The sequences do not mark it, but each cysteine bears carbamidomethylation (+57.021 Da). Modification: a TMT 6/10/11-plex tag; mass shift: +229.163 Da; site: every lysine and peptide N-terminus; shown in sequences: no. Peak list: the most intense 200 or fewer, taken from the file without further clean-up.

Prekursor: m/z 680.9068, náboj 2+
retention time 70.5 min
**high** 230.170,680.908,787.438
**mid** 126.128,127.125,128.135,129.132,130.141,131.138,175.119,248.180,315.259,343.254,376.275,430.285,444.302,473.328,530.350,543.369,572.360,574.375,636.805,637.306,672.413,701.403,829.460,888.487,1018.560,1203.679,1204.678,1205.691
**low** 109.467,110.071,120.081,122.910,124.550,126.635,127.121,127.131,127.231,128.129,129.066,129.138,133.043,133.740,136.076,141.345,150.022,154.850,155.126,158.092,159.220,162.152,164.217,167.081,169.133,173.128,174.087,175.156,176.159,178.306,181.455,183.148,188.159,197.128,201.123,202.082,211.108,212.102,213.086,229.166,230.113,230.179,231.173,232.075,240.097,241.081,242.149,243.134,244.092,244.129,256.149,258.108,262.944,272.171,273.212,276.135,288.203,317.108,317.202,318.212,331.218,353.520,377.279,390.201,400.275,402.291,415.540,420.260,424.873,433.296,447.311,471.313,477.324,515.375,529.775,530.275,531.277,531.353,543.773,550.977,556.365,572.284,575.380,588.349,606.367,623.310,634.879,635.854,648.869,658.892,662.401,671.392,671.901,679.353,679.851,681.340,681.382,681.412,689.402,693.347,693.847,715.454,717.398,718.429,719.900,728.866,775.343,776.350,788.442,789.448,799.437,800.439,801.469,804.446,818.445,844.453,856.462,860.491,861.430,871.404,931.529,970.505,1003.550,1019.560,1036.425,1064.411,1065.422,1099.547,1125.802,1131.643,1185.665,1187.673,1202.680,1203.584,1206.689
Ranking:
  LSLEDTPK [99%]
Modifications: only the fixed ones
Formula: C55[13C]8H107N11[15N]2O19
Error: -1.8 ppm
Explained intensity: 58%
From protein: Apolipoprotein B-100 (Apob, E9Q414)
Protein's organism: Mus musculus
Observed mass: 1359.799 Da
Fragment matches: 680.908 [precursor 2+], 230.170 [tag ion], 787.438 [b5], 473.328 [y2], 127.125 [reporter ion], 130.141 [reporter ion], 128.135 [reporter ion], 574.375 [y3], 376.275 [y1], 129.132 [reporter ion], 126.128 [reporter ion], 430.285 [b2], 343.254 [b1], 131.138 [reporter ion], 315.259 [a1], 1018.560 [y7], 888.487 [b6], 672.413 [b4], 543.369 [b3], 818.445 [y5], 681.412 [precursor 2+ iso1], 515.375 [a3], 689.402 [y4], 931.529 [y6], 556.365 [y3-H2O], 231.173 [tag ion iso1], 402.291 [a2], 788.442 [b5 iso1], 860.491 [a6], 789.448 [b5 iso2], 1019.560 [y7 iso1], 129.138 [reporter ion], 671.901 [precursor-H2O 2+], 377.279 [y1 iso1], 575.380 [y3 iso1], 671.392 [y4-H2O], 127.121 [reporter ion], 128.129 [reporter ion], 127.131 [reporter ion]

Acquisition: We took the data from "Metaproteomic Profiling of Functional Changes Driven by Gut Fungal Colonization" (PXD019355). Sample organism: Mus musculus. Experimental condition: material: jejunal tissue. Proteolytic enzyme: trypsin. Measured on Orbitrap Fusion Lumos (HCD).